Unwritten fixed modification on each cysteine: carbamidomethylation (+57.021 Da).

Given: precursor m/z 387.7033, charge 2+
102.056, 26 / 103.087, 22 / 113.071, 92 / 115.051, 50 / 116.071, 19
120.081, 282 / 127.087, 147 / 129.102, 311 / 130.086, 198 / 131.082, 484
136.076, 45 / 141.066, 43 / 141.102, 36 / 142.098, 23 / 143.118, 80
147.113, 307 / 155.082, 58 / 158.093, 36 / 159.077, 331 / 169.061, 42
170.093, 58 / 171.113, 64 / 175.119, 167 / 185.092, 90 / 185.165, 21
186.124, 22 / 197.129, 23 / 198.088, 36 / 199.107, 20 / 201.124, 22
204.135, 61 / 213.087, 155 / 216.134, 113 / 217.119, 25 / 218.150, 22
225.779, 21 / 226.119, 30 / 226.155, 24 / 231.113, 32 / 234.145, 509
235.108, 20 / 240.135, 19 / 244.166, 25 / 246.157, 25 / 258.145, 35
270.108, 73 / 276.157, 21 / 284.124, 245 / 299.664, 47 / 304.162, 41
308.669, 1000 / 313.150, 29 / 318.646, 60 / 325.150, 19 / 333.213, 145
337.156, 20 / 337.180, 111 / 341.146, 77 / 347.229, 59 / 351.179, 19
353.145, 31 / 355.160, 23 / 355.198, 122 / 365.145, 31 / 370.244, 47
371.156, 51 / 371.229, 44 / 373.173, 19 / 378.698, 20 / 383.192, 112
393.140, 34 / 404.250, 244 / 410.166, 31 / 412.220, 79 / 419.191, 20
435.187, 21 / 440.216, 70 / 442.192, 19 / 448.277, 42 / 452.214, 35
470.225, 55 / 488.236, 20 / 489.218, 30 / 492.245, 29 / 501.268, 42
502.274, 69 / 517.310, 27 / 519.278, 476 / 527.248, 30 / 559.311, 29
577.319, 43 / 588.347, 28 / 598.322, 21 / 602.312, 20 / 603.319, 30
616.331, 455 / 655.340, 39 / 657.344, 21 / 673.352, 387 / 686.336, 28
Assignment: TGPDAVSK
Assignment confidence: 0.99
Precursor error: +0.1 ppm; Matched intensity: 72%; Bonds covered: 7 of 7; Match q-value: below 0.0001
Peak identities:
308.669  y6^2
234.145  y2
131.082  a2
519.278  y5
616.331  y6
673.352  y7
159.077  b2
129.102  y1-H2O
147.113  y1
284.124  int. PDA
404.250  y4
130.086  y1-NH3
213.087  int. PD
127.087  int. GP-CO
333.213  y3
216.134  y2-H2O
383.192  int. PDAV
337.180  y7^2
185.092  int. PD-CO
143.118  int. AV-CO
341.146  int. GPDA
270.108  int. GPD
171.113  int. AV
155.082  int. GP
470.225  int. PDAVS
371.156  b4
299.664  y6-H2O^2
141.066  b2-H2O
501.268  y5-H2O
655.340  y7-H2O
258.145  int. AVS
353.145  b4-H2O
217.119  y2-NH3
598.322  y6-H2O
378.698  p-H2O^2
240.135  int. AVS-H2O
373.173  int. DAVS
442.192  b5

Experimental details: Recorded for this sample: organism: Arabidopsis thaliana; strain: Col-0; material: purified chloroplasts from rosette leaves; time: about 9 weeks after sowing; medium: potting mix, short day (10 h light); extract: PreOmics iST lysis, S-trap tryptic digest. The enzyme used for digestion was trypsin. Spectra were recorded on Q Exactive HF using HCD fragmentation.